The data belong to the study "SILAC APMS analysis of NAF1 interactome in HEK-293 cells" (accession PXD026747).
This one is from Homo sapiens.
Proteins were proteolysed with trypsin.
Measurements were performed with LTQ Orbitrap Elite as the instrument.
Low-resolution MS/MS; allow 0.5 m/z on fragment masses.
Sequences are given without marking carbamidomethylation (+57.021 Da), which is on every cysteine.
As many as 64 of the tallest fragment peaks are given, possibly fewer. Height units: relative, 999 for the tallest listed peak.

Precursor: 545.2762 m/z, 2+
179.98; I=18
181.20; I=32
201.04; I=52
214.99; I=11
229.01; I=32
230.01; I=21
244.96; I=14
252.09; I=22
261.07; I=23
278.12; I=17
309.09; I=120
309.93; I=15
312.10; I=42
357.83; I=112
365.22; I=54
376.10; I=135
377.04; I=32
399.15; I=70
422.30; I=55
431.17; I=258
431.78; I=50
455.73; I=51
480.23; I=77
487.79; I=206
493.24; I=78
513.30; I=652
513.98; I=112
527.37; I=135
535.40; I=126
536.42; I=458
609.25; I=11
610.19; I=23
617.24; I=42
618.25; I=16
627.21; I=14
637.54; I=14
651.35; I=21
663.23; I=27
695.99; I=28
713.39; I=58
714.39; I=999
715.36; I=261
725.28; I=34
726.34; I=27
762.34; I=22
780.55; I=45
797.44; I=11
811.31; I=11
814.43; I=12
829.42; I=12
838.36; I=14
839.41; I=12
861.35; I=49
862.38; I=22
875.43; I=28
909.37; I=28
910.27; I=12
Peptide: DLM[Oxidation]PHDLAR[Label:13C(6)]
Match probability: 99%
Also possible: none
Mods: oxidation on M3 and a heavy SILAC label on R9
Formula: C39[13C]6H74N14O15S
Matched intensity: 63%
Backbone bonds with an ion: 8 of 8
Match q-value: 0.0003
Protein match: Trifunctional enzyme subunit beta, mitochondrial (HADHB, P55084)
Observed mass: 1088.538 Da
Order not shown by the fragments: none
Ions assigned:
mz,ion
181.20,y1
252.09,y2
365.22,y3
480.23,y4
617.24,y5
309.09,y5++
714.39,y6
357.83,y6++
861.35,y7
431.17,y7++
487.79,y8++
229.01,b2
376.10,b3
610.19,b5
725.28,b6
838.36,b7
909.37,b8
201.04,a2
536.42,precursor-H2O++
377.04,b3 M+1
618.25,y5 M+1
715.36,y6 M+1
862.38,y7 M+1
910.27,b8 M+1